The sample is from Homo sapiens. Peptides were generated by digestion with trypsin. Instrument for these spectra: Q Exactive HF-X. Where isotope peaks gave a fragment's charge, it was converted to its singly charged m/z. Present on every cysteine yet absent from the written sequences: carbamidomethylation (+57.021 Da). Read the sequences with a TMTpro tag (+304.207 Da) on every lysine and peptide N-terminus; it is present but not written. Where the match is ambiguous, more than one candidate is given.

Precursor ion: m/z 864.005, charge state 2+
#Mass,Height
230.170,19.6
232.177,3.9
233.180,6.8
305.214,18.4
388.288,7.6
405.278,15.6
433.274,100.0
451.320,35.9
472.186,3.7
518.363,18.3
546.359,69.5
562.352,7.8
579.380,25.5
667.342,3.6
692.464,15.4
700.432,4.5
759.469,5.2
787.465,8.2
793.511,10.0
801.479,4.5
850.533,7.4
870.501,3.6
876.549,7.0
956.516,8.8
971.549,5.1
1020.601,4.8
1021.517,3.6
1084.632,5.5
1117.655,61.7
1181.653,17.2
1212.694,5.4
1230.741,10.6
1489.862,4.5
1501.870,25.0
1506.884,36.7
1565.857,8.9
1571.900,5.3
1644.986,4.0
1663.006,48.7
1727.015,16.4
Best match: QLPGSM[Oxidation]TIQK (confidence 0.99)
Mods: oxidation on M6 | Elemental formula: C63[13C]14H133N15[15N]4O22S | Bond coverage: 8 of 9 | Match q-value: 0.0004 | From protein: Tubulin-specific chaperone E (TBCE, Q15813) | Location: 464-473 | Taxon: Homo sapiens | Residues the ladder does not order: P3-G4
Fragment annotation:
ion	m/z
b1	433.274
b2	546.359
y8-64	1117.655
y1	451.320
y2	579.380
whole tag	305.214
a2	518.363
y8	1181.653
precursor	1727.015
a1	405.278
y3	692.464
y9-64	1230.741
y4	793.511
b5	787.465
y2-17	562.352
y5-64	876.549
b8-64	1084.632
b9-64	1212.694
a5	759.469
b7-64	971.549
y7-64	1020.601
b4	700.432
b6-64	870.501